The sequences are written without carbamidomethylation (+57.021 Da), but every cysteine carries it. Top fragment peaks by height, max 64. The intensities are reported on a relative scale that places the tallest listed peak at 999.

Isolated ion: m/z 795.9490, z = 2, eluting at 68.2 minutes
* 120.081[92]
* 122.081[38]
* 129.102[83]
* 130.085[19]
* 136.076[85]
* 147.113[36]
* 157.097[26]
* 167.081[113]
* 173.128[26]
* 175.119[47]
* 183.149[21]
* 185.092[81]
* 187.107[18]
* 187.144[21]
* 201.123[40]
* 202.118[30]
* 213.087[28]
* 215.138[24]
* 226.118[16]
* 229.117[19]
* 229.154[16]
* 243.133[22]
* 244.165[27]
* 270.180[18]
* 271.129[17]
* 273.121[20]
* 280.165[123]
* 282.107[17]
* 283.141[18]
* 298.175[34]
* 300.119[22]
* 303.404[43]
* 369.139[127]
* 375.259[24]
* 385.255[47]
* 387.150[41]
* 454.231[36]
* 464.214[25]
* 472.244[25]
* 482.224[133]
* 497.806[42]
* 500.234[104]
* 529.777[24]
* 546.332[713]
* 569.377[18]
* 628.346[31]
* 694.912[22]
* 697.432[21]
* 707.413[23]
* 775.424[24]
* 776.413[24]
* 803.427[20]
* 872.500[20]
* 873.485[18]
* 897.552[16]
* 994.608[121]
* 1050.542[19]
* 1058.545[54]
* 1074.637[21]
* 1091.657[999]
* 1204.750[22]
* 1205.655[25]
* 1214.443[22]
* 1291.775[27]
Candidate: SDPSLPPSLQALPIR
Confidence: secure
Mods: none; Theoretical neutral mass: 1589.8777 Da; Mass error: +3.6 ppm; Intensity explained: 74%; Bond coverage: 10 of 14; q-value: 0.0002; Observed mass: 1589.883 Da; Residues whose order the peaks leave open: S1-D2, S8-L9, A11-L12, P13-I14
Peak identities: y1 = 175.119 | y3 = 385.255 | y5 = 569.377 | y6 = 697.432 | y8 = 897.552 | y9 = 994.608 | y9(2+) = 497.806 | y10 = 1091.657 | y10(2+) = 546.332 | y11 = 1204.750 | y12 = 1291.775 | y13(2+) = 694.912 | b3 = 300.119 | b4 = 387.150 | b5 = 500.234 | y10-NH3 = 1074.637 | b3-H2O = 282.107 | b4-H2O = 369.139 | b5-H2O = 482.224 | a5 = 472.244 | internal PS-CO = 157.097 | internal PS-H2O = 167.081 | internal SL-CO = 173.128 | internal PS = 185.092 | internal SL = 201.123 | internal DP = 213.087 | internal PSL-H2O = 280.165 | internal PSL = 298.175

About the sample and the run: Digestion protease: trypsin. How were the ions fragmented? By HCD.